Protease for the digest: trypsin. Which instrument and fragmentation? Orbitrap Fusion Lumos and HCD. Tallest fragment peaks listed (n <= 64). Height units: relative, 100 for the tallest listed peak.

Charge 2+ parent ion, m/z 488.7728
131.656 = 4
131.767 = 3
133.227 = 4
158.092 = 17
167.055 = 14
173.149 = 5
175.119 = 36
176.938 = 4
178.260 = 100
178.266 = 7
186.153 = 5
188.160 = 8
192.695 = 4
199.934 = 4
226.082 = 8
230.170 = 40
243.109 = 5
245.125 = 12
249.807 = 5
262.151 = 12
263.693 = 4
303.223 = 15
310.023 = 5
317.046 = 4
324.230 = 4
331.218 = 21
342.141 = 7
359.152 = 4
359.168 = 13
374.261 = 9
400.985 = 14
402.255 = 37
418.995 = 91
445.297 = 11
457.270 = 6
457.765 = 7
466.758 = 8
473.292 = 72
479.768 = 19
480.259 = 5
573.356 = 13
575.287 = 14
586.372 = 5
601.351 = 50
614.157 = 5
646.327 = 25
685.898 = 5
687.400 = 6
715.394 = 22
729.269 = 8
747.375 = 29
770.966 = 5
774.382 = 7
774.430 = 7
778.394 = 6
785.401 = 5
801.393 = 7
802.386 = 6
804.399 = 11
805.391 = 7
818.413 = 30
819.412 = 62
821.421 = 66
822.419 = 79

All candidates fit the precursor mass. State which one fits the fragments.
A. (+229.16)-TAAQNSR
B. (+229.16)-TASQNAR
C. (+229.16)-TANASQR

A, which is (+229.16)-TAAQNSR.

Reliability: very high
Explained peaks: 473.29 = b3, 601.35 = b4, 230.17 = cleaved tag, 402.26 = b2, 175.12 = y1, 646.33 = y6, 715.39 = b5, 331.22 = b1, 479.77 = precursor-H2O++, 158.09 = y1-NH3, 303.22 = a1, 575.29 = y5, 573.36 = a4, 359.17 = y3-NH3, 245.13 = y2-NH3, 262.15 = y2, 445.30 = a3, 374.26 = a2, 687.40 = a5, 480.26 = precursor-NH3++, 785.40 = b6-NH3